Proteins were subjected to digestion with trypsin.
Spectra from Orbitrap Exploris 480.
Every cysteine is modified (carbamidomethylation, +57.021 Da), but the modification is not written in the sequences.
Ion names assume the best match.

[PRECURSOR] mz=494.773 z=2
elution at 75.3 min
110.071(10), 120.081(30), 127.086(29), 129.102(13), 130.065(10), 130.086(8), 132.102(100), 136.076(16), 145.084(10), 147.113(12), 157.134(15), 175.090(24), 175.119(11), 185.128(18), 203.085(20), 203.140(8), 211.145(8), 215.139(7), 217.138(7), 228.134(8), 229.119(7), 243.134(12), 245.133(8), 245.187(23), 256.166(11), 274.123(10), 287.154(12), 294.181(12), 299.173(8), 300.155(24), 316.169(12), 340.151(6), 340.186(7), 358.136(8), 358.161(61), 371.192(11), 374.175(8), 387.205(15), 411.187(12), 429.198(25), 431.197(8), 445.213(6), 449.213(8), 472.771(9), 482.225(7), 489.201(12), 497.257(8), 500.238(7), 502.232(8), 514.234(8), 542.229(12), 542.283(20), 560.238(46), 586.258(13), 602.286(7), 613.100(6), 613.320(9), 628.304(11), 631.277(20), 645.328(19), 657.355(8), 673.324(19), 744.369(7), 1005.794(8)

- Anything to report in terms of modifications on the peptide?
  None to report.

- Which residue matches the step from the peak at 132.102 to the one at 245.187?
  Gap: 113.085 | Match: leucine or isoleucine (L/I) | Residue mass: 113.084

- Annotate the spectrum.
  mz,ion
132.102,y(1)
358.161,int LED
560.238,b(5)
429.198,int EDIA
175.090,a(2)
300.155,int DIA
245.187,y(2)
203.085,b(2)
645.328,a(6)
673.324,b(6)
489.201,int MLED
316.169,b(3)
542.229,b(5)-H2O
374.175,int MLE
744.369,b(7)
445.213,b(4)
340.151,int LED-H2O

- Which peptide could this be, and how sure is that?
  AMLEDIAIL 0.99

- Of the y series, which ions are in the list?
  y1 and y2.